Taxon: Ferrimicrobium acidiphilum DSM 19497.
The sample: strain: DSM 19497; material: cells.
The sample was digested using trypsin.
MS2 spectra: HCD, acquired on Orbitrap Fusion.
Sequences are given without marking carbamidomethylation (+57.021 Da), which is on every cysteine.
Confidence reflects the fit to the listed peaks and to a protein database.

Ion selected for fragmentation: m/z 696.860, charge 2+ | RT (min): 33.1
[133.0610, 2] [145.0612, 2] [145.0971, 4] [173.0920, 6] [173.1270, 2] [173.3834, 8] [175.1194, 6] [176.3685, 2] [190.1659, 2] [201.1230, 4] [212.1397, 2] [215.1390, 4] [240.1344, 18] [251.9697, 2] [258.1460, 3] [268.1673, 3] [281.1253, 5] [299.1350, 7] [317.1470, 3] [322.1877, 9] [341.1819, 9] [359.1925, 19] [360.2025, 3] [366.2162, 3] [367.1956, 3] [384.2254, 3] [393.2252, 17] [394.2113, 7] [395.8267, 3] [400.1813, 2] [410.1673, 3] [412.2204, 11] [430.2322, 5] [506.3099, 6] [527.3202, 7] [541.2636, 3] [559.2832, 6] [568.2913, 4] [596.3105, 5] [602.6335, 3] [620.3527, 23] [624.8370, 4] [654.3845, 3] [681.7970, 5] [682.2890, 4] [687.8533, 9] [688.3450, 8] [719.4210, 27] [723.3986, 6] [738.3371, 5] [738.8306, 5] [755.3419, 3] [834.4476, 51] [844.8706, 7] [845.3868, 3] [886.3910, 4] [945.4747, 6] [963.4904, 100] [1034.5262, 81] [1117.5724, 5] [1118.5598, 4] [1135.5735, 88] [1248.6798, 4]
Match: GSITAQ[Deamidated]DVNLAFR
Estimated confidence: confident
Mods: deamidation on Q6 | Molecular formula: C60H97N17O21 | Theoretical neutral mass: 1391.7045 Da | Matched intensity: 81% | Bonds covered: 11 of 12 | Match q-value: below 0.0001 | From protein: Glyceraldehyde-3-phosphate dehydrogenase 2 (gap2, A0A0D8FX59) | Position in protein: 251-263 | Taxon: Ferrimicrobium acidiphilum | Residues the ladder does not order: G1-S2
Annotated peaks: 963.4904 -> y8; 1135.5735 -> y10; 1034.5262 -> y9; 834.4476 -> y7; 719.4210 -> y6; 620.3527 -> y5; 359.1925 -> b4; 240.1344 -> b3-H2O; 393.2252 -> y3; 412.2204 -> b5-H2O; 341.1819 -> b4-H2O; 687.8533 -> p-H2O++; 322.1877 -> y2; 688.3450 -> p-NH3++; 173.0920 -> TA internal; 175.1194 -> y1; 945.4747 -> y8-H2O; 506.3099 -> y4; 430.2322 -> b5; 1117.5724 -> y10-H2O; 201.1230 -> SI internal; 215.1390 -> IT internal; 568.2913 -> y10++; 1118.5598 -> y10-NH3; 624.8370 -> y11++; 145.0971 -> TA-CO internal; 541.2636 -> b6-H2O; 258.1460 -> b3; 173.1270 -> SI-CO internal; 145.0612 -> b2